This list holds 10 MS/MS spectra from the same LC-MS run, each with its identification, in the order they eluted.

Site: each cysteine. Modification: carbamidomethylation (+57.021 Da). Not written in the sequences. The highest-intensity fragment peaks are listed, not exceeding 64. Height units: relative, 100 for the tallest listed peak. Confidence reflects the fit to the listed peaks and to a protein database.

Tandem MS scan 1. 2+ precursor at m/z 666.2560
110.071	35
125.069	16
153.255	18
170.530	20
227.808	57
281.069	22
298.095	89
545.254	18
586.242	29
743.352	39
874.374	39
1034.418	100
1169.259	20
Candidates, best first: {"CHCMSESHQR": "90%"}
Monoisotopic mass: 1330.4965 Da
Matched intensity: 66%
Backbone bonds with an ion: 4 of 9
Neutral mass: 1330.497 Da
Ion assignments: {"743.35": "y6", "874.37": "y7", "1034.42": "y8", "586.24": "y9^2+", "298.10": "b2", "110.07": "H immonium"}

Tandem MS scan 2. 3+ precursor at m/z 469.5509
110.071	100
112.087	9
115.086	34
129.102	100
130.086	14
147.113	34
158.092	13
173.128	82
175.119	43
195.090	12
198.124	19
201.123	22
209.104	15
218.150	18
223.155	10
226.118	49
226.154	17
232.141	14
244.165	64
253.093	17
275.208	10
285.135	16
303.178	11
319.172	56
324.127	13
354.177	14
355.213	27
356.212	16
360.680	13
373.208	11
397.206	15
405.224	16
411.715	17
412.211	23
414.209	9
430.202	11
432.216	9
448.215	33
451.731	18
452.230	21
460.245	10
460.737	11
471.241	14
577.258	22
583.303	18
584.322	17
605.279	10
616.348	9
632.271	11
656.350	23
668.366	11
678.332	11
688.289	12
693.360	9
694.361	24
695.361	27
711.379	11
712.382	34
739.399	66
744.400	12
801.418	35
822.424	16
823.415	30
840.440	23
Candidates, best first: {"LKDEETNEESGR": "90%"}
Monoisotopic mass: 1405.6321 Da
Matched intensity: 13%
Backbone bonds with an ion: 5 of 11
Neutral mass: 1405.631 Da
Ion assignments: {"175.12": "y1", "232.14": "y2", "319.17": "y3", "448.22": "y4", "577.26": "y5", "158.09": "y1-NH3", "430.20": "y4-H2O", "112.09": "R-NH3 immonium"}

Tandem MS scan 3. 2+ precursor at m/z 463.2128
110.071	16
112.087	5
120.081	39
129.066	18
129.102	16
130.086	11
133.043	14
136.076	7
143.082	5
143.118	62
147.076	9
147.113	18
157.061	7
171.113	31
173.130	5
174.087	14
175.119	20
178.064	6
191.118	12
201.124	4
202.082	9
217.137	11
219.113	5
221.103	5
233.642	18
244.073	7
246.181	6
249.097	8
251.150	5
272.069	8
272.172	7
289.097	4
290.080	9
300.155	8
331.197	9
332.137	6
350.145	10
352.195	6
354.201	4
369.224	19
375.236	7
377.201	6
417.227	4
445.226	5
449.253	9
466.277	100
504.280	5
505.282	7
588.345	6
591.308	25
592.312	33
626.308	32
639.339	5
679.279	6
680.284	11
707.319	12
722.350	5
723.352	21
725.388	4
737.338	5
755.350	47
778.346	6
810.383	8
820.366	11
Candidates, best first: {"FASSGDDVK": "90%"}
Monoisotopic mass: 924.4189 Da
Matched intensity: 14%
Backbone bonds with an ion: 4 of 8
Neutral mass: 924.411 Da
Ion assignments: {"147.11": "y1", "246.18": "y2", "707.32": "y7", "778.35": "y8", "219.11": "b2", "129.10": "y1-H2O", "130.09": "y1-NH3", "191.12": "a2", "120.08": "F immonium"}

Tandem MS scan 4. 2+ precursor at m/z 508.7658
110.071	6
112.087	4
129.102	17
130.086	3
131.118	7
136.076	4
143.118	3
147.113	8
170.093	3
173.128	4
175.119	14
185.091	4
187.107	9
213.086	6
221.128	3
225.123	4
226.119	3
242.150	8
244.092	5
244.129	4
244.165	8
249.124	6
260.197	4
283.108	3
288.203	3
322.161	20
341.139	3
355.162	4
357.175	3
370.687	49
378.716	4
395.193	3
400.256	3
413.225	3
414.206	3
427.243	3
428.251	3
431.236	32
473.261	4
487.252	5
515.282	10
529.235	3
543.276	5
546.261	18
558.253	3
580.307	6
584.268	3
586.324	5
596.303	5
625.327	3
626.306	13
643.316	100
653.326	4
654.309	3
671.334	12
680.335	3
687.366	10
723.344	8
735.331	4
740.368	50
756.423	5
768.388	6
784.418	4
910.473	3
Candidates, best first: {"ETVTVENPK": "90%"}
Monoisotopic mass: 1015.5186 Da
Matched intensity: 12%
Backbone bonds with an ion: 5 of 8
Neutral mass: 1015.517 Da
Ion assignments: {"147.11": "y1", "244.17": "y2", "487.25": "y4", "244.13": "y4^2+", "586.32": "y5", "687.37": "y6", "129.10": "y1-H2O", "130.09": "y1-NH3", "213.09": "b2-H2O"}

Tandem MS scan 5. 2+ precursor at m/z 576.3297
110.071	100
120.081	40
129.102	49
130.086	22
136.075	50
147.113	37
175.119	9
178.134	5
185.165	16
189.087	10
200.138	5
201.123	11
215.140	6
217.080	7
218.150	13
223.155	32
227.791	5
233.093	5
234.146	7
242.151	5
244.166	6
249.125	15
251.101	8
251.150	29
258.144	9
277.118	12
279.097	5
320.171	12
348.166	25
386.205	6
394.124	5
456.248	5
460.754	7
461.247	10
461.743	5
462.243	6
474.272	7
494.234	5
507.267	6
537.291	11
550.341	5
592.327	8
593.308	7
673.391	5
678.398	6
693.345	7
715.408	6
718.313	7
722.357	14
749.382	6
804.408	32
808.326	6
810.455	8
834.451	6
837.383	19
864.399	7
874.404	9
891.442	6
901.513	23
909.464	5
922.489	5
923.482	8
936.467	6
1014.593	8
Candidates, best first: {"HLSVLQAQQK": "99%"}
Monoisotopic mass: 1150.6459 Da
Matched intensity: 41%
Backbone bonds with an ion: 6 of 9
Neutral mass: 1150.645 Da
Ion assignments: {"147.11": "y1", "474.27": "y4", "715.41": "y6", "901.51": "y8", "1014.59": "y9", "251.15": "b2", "550.34": "b5", "678.40": "b6", "129.10": "y1-H2O", "130.09": "y1-NH3", "258.14": "y2-NH3", "386.21": "y3-NH3", "320.17": "b3-H2O", "223.16": "a2", "110.07": "H immonium"}

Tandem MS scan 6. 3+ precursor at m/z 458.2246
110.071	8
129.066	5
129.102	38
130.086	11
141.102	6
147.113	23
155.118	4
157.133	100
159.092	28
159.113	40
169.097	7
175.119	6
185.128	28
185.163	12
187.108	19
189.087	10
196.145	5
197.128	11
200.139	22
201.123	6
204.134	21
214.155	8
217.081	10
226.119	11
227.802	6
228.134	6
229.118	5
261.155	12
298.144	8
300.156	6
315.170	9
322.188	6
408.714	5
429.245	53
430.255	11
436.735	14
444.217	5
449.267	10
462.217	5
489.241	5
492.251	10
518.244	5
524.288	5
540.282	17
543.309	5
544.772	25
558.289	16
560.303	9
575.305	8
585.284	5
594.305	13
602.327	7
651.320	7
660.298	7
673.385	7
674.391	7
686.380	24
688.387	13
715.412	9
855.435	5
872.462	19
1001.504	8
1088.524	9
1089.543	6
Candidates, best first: {"SVEPTHAPFMEK": "90%"}
Monoisotopic mass: 1371.6493 Da
Matched intensity: 19%
Backbone bonds with an ion: 3 of 11
Neutral mass: 1371.652 Da
Ion assignments: {"147.11": "y1", "187.11": "b2", "651.32": "b6", "129.10": "y1-H2O", "130.09": "y1-NH3", "169.10": "b2-H2O", "298.14": "b3-H2O", "159.11": "a2", "110.07": "H immonium"}
Further peaks fit a co-eluting peptide: ALVSEWKEPQGK (3+), giving b2 185.13, y2 204.13, y4 429.25, y5 558.29, y6 686.38, y7 872.46, y8 1001.50

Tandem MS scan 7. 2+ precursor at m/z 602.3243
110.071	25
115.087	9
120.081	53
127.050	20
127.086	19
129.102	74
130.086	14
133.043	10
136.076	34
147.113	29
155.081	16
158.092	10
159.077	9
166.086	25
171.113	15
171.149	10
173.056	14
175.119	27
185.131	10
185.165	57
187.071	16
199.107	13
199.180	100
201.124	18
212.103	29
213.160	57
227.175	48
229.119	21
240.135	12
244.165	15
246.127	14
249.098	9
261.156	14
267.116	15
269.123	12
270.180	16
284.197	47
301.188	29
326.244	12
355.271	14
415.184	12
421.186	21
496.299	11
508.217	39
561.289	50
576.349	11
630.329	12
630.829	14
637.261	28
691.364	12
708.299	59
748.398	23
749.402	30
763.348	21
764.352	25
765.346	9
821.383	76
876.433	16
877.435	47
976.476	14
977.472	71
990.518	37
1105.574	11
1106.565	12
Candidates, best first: {"LLGVLAESCGGK": "99%"}
Monoisotopic mass: 1202.6329 Da
Matched intensity: 39%
Backbone bonds with an ion: 9 of 11
Neutral mass: 1202.634 Da
Ion assignments: {"147.11": "y1", "261.16": "y3", "421.19": "y4", "508.22": "y5", "637.26": "y6", "708.30": "y7", "821.38": "y8", "977.47": "y10", "227.18": "b2", "284.20": "b3", "129.10": "y1-H2O", "130.09": "y1-NH3", "199.18": "a2", "270.18": "internal LGV", "133.04": "C(cam) immonium"}

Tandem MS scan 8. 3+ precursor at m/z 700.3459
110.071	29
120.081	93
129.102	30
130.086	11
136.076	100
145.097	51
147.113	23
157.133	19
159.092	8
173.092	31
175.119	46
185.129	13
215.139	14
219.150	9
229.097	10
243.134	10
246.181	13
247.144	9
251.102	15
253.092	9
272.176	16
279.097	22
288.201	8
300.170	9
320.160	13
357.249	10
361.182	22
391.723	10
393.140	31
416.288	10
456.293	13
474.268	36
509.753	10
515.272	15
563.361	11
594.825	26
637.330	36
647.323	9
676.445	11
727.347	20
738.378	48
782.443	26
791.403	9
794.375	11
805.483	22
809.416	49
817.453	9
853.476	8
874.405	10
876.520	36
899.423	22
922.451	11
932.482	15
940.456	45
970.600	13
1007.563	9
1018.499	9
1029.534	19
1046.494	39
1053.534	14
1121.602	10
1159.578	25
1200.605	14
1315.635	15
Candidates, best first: {"TAFVVEHDFIMATYLADR": "99%"}
Monoisotopic mass: 2098.0194 Da
Matched intensity: 60%
Backbone bonds with an ion: 12 of 17
Neutral mass: 2098.016 Da
Ion assignments: {"175.12": "y1", "361.18": "y3", "474.27": "y4", "637.33": "y5", "738.38": "y6", "809.42": "y7", "940.46": "y8", "1053.53": "y9", "1200.61": "y10", "1315.64": "y11", "173.09": "b2", "320.16": "b3", "899.42": "b8", "1046.49": "b9", "1159.58": "b10", "791.40": "y7-H2O", "922.45": "y8-H2O", "145.10": "a2", "1018.50": "a9", "157.13": "internal LA-CO", "185.13": "internal LA", "219.15": "internal FV-CO", "247.14": "internal FV", "253.09": "internal HD", "110.07": "H immonium", "120.08": "F immonium", "136.08": "Y immonium"}

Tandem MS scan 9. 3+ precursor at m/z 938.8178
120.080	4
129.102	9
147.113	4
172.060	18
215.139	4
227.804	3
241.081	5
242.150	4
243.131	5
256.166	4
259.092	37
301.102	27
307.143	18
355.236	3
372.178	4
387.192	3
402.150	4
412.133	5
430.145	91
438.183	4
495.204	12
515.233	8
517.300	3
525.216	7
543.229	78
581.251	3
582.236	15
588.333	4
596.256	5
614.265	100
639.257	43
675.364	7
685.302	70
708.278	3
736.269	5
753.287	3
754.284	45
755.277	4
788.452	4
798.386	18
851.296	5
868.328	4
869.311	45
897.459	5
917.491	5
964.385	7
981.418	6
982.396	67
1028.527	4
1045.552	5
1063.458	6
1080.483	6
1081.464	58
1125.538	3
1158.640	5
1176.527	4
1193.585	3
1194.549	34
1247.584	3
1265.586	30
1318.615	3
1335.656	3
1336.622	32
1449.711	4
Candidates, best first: {"LESSKPPGDVDMSLSLLQEISALQEK": "90%"}
Monoisotopic mass: 2813.4368 Da
Matched intensity: 6%
Backbone bonds with an ion: 10 of 25
Neutral mass: 2813.432 Da
Ion assignments: {"147.11": "y1", "517.30": "y4", "588.33": "y5", "675.36": "y6", "788.45": "y7", "917.49": "y8", "1045.55": "y9", "1158.64": "y10", "243.13": "b2", "1125.54": "b11", "129.10": "y1-H2O", "387.19": "y3-NH3", "1028.53": "y9-NH3", "215.14": "a2"}

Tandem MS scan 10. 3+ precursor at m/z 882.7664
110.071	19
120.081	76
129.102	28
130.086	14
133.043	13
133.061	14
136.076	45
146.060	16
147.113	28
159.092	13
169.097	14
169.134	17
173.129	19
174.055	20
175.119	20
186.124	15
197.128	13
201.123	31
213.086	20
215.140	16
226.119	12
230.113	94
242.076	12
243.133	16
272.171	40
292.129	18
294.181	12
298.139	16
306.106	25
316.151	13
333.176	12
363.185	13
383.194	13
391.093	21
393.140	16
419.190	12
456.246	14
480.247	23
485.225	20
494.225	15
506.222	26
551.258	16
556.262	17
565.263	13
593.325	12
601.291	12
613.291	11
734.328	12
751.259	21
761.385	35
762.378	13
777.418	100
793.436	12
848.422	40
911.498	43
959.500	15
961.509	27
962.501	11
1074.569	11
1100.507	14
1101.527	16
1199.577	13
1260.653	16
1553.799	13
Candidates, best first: {"DDCFNVTLQPPVGELLSPVAMSEK": "99%"}
Monoisotopic mass: 2645.2717 Da
Matched intensity: 39%
Backbone bonds with an ion: 12 of 23
Neutral mass: 2645.277 Da
Ion assignments: {"147.11": "y1", "363.19": "y3", "494.23": "y4", "565.26": "y5", "761.39": "y7", "848.42": "y8", "961.51": "y9", "1074.57": "y10", "1260.65": "y12", "1553.80": "y15", "777.42": "y15^2+", "391.09": "b3", "751.26": "b6", "129.10": "y1-H2O", "130.09": "y1-NH3", "294.18": "internal PPV", "383.19": "internal PVGE", "480.25": "internal PPVGE", "593.33": "internal PPVGEL", "120.08": "F immonium", "133.04": "C(cam) immonium"}

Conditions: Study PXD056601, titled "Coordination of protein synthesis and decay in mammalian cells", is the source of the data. The sample derives from Mus musculus. The peptides come from proteins digested with trypsin. Acquired on Orbitrap Exploris 480 with HCD.